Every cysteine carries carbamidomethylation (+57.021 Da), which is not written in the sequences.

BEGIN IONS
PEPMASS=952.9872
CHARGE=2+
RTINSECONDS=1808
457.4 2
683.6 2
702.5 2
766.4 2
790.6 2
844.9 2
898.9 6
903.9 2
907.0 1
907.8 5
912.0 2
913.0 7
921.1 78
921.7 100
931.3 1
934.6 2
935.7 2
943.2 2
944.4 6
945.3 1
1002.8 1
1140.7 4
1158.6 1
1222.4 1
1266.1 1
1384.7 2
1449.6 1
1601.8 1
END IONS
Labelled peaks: [(1140.7, "y10"), (683.6, "y6"), (457.4, "y4")]
Plausible peptides: {"M[+15.9949]RYSPNTQVEILPQGR": "highly likely"}
Formula: C81H133N25O26S | Monoisotopic mass: 1903.9574 Da | Mass error: +1.3 ppm | Intensity explained: 3% | From protein: Macrophage-capping protein (Capg, P24452) | Organism: Mus musculus | Neutral mass: 1903.960 Da | Stretches of unproven order: M1-N6, T7-E10, P13-R16

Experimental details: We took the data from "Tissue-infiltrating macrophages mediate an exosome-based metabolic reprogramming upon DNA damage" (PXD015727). Sample species: Mus musculus. Sample conditions: run type: fraction series; material: bone marrow-derived macrophage conditioned medium; medium: serum-free medium; time: 24 hours culture; extract: SDS-PAGE gel slices, in-gel trypsin digest. Digested with trypsin. The experiment used LTQ Orbitrap as its mass spectrometer. Expect fragment mass errors of up to 0.5 m/z.